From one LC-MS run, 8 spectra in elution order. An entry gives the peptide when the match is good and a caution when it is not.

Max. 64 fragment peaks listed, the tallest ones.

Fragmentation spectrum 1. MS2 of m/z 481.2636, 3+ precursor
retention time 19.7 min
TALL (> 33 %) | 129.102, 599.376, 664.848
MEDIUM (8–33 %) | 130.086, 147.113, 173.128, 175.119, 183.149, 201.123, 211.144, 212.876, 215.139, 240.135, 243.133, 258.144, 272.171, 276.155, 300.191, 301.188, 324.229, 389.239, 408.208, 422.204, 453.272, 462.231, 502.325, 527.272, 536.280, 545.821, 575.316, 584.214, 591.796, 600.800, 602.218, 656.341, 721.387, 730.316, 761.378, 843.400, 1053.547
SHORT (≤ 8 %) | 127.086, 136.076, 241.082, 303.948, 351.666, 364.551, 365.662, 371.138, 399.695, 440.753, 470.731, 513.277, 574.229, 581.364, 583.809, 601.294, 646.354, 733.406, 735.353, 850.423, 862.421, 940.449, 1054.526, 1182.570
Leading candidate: EKYDGHLPIEIK
Est. probability: 0.99
Competing matches: none
Peak labels: 129.102 y1-H2O; 130.086 y1-NH3; 136.076 imm(Y); 147.113 y1; 240.135 b2-H2O; 258.144 b2; 300.191 y5 2+; 324.229 int LPI; 365.662 b6 2+; 389.239 y3; 422.204 b7 2+; 453.272 int LPIE; 470.731 b8 2+; 502.325 y4; 527.272 b9 2+; 581.364 y5-H2O; 583.809 y10-H2O 2+; 591.796 b10 2+; 599.376 y5; 721.387 prec 2+; 730.316 b6; 843.400 b7; 940.449 b8; 1053.547 b9; 1182.570 b10

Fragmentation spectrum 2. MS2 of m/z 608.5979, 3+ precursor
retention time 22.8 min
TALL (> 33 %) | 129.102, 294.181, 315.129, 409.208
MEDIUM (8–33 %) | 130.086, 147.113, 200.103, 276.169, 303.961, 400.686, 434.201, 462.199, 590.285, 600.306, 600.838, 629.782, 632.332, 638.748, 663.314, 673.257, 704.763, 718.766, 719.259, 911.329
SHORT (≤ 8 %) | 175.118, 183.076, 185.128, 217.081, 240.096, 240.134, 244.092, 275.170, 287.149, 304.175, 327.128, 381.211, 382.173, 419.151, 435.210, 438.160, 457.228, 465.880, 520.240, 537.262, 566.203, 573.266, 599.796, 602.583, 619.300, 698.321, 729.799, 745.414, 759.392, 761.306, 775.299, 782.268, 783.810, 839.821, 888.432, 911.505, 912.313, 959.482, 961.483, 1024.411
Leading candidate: C(+39.99)PSTHSEELHDC(+57.02)IQK
Est. probability: 0.70
Competing matches: none
Peak labels: 129.102 y1-H2O; 130.086 y1-NH3; 147.113 y1; 275.170 y2; 400.686 y6 2+; 457.228 y7 2+; 566.203 b5; 602.583 prec-H2O 3+; 629.782 y10 2+; 638.748 b11 2+; 663.314 y5; 698.321 y11 2+; 718.766 b12 2+; 775.299 b13 2+; 782.268 b7; 911.329 b8; 1024.411 b9

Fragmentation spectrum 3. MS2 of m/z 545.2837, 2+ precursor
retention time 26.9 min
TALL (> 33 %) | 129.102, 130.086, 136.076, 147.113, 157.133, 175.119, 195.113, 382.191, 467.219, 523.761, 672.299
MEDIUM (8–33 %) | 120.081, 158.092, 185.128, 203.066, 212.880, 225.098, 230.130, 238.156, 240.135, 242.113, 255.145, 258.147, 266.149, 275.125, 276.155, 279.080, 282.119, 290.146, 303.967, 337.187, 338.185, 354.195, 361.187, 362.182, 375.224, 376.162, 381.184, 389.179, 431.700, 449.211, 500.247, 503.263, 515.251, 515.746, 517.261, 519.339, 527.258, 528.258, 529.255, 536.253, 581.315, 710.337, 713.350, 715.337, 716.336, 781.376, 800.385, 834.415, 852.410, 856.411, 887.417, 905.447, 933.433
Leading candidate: no peptide assigned

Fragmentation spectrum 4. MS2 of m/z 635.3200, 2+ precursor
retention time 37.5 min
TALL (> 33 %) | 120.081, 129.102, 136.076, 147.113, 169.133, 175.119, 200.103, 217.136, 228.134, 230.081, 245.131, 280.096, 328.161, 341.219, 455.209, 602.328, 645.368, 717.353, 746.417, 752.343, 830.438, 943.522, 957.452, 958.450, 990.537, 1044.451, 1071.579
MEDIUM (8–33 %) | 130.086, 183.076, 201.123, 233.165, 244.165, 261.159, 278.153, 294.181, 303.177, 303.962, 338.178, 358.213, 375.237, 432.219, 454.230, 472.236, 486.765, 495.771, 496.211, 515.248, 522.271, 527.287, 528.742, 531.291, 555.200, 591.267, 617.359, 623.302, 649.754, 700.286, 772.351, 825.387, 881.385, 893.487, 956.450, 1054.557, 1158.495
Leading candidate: KC(+47.98)PFTGNVSIR
Est. probability: 0.90
Competing matches: none
Peak labels: 120.081 imm(F); 175.119 y1; 280.096 b2; 358.213 y3-NH3; 375.237 y3; 486.765 y9-H2O 2+; 495.771 y9 2+; 645.368 y6; 746.417 y7; 893.487 y8; 990.537 y9

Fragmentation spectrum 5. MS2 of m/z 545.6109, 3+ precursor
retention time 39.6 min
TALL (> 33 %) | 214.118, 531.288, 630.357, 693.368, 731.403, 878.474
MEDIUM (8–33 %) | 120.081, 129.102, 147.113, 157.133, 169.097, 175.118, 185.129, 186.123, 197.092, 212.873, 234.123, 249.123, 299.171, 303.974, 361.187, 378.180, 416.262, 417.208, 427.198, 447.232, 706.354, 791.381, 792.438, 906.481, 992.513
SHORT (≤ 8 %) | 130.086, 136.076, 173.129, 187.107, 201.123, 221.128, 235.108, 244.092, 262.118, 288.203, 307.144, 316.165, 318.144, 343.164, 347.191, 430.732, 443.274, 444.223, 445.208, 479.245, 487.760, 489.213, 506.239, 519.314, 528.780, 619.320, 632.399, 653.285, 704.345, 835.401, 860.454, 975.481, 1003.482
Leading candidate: VNQ(+0.98)IGSVTESIQAC(+57.02)K
Est. probability: 0.45
Competing matches: VNQ(+0.98)IGSVTESLQAC(+57.02)K (0.45); VNQIGSVTESIQAC(+57.02)K as its M+1 isotope (0.05)
Peak labels for the leading candidate: 129.102 y1-H2O; 130.086 y1-NH3; 147.113 y1; 186.123 a2; 197.092 b2-NH3; 214.118 b2; 307.144 y2; 343.164 b3; 378.180 y3; 489.213 y4-NH3; 506.239 y4; 619.320 y5; 706.354 y6; 835.401 y7

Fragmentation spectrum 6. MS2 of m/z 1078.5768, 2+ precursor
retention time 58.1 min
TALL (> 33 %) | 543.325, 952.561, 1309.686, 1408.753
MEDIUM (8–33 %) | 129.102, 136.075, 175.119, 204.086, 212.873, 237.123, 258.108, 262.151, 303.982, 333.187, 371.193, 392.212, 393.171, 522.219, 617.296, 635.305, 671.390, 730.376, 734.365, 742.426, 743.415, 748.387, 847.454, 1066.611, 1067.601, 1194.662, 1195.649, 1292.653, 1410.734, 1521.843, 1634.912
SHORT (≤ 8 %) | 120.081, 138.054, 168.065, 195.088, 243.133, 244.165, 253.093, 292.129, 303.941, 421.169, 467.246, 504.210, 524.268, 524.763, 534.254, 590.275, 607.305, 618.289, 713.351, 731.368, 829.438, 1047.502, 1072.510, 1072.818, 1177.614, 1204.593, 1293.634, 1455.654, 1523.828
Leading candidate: TYQELLVN(+0.98)QNPIAQPLASR
Est. probability: 0.55
Competing matches: TYQELLVNQN(+0.98)PIAQPLASR (0.40)
Same sequence; the site is what is uncertain.
Peak labels for the leading candidate: 136.075 imm(Y); 175.119 y1; 237.123 a2; 243.133 int EL; 258.108 int QE; 262.151 y2; 292.129 int YQ; 333.187 y3; 371.193 int QEL; 393.171 b3; 421.169 int YQE; 504.210 b4-H2O; 522.219 b4; 534.254 int YQEL; 543.325 y5; 617.296 b5-H2O; 635.305 b5; 671.390 y6; 730.376 b6-H2O; 731.368 b6-NH3; 742.426 y7; 748.387 b6; 829.438 b7-H2O; 847.454 b7; 952.561 y9; 1066.611 y10; 1194.662 y11; 1204.593 b10; 1292.653 y12-NH3; 1309.686 y12; 1408.753 y13; 1521.843 y14; 1634.912 y15

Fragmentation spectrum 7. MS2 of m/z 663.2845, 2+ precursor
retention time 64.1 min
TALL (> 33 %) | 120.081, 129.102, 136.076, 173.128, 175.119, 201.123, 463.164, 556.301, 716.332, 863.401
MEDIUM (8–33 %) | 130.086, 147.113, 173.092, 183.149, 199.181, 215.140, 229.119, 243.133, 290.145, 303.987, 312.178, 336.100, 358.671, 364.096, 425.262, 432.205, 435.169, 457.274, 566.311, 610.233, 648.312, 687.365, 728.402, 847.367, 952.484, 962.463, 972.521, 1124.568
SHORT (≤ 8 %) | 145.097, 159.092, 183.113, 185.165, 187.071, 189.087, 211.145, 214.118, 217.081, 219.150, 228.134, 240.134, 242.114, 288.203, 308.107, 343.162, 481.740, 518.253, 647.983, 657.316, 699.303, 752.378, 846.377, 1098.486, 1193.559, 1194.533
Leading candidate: C(+39.99)GYVFC(+57.02)MLHR
Est. probability: 0.70
Competing matches: none
Peak labels: 120.081 imm(F); 136.076 imm(Y); 175.119 y1; 308.107 int FC(+57.02); 312.178 y2; 336.100 a3; 358.671 y5 2+; 364.096 b3; 425.262 y3; 432.205 y6 2+; 435.169 a4; 463.164 b4; 481.740 y7 2+; 556.301 y4; 610.233 b5; 699.303 y5-NH3; 716.332 y5; 846.377 y6-NH3; 863.401 y6; 962.463 y7

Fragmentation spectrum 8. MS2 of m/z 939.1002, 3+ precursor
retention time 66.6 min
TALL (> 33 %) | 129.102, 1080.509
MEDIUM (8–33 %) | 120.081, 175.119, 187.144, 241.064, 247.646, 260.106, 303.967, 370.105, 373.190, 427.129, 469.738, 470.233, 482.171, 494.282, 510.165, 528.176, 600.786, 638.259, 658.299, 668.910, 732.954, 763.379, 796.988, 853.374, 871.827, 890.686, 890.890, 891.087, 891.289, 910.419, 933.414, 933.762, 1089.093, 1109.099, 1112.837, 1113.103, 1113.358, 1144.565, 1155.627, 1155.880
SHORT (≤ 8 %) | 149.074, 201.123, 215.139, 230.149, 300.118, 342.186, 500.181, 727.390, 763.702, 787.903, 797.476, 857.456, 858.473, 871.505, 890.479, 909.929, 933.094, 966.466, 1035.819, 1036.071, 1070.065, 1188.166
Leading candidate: C(+39.99)PEGTKPMLIFAGDDFDVTEDYRR
Est. probability: 0.75
Competing matches: none
Peak labels: 120.081 imm(F); 175.119 y1; 201.123 int VT; 230.149 int TK; 241.064 b2; 247.646 y3 2+; 342.186 int PML; 370.105 b3; 427.129 b4; 469.738 y7 2+; 494.282 y3; 500.181 a5; 510.165 b5-H2O; 528.176 b5; 600.786 y9 2+; 638.259 b6-H2O; 658.299 y10 2+; 853.374 y14 2+; 909.929 y15 2+; 933.094 prec-H2O 3+; 933.414 prec-NH3 3+; 966.466 y16 2+; 1080.509 y18 2+; 1144.565 y19 2+

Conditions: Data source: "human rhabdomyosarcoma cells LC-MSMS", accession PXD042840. This one is from Homo sapiens. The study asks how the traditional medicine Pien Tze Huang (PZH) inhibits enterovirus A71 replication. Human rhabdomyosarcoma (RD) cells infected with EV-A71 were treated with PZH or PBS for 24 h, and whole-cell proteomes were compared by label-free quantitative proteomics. Conditions of this sample: run type: blank. Enzyme: trypsin. Note that the data were acquired on Q Exactive HF with HCD fragmentation.